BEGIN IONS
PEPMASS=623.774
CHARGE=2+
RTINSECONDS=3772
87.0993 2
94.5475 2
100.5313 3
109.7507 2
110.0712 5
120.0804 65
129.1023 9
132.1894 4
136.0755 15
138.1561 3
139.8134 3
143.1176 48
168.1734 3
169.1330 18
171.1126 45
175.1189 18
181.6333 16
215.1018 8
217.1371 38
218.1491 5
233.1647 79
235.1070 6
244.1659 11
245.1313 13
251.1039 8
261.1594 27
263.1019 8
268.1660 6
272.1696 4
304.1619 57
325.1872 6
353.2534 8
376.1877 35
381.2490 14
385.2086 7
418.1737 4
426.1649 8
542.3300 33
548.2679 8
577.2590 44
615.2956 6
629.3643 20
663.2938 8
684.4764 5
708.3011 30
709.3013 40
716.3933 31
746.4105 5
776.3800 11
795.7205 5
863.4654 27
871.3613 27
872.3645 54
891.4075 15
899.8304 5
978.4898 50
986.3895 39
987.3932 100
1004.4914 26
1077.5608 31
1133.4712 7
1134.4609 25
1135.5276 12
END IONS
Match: LFDYMGTDER (99%)
Mods: none | Formula: C54H79N13O19S | Monoisotopic mass: 1245.5336 Da | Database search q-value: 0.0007 | Residues the ladder does not order: L1-F2, G6-D8
Explained peaks: 233.1647 -> a2, 120.0804 -> F immonium, 304.1619 -> y2, 577.2590 -> y5, 709.3013 -> b6-18, 986.3895 -> y8, 376.1877 -> b3, 708.3011 -> y6, 261.1594 -> b2, 871.3613 -> y7, 175.1189 -> y1, 136.0755 -> Y immonium, 426.1649 -> internal FDY
Probably mixed in: AVVDFSSPNIAK (2+, m/z 624.33): 171.1126 -> b2, 218.1491 -> y2, 385.2086 -> b4, 542.3300 -> y5, 629.3643 -> y6, 716.3933 -> y7, 863.4654 -> y8, 978.4898 -> y9, 1077.5608 -> y10

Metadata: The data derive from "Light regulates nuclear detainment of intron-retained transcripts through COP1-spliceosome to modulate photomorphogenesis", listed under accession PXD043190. Sample organism: Arabidopsis thaliana. The sample: genotype: DCS3 overexpression (HA tag); treatment: immunoprecipitation bait DCS3 (HA tag). For digestion, trypsin was used. Acquisition details: instrument Orbitrap Fusion, fragmentation HCD.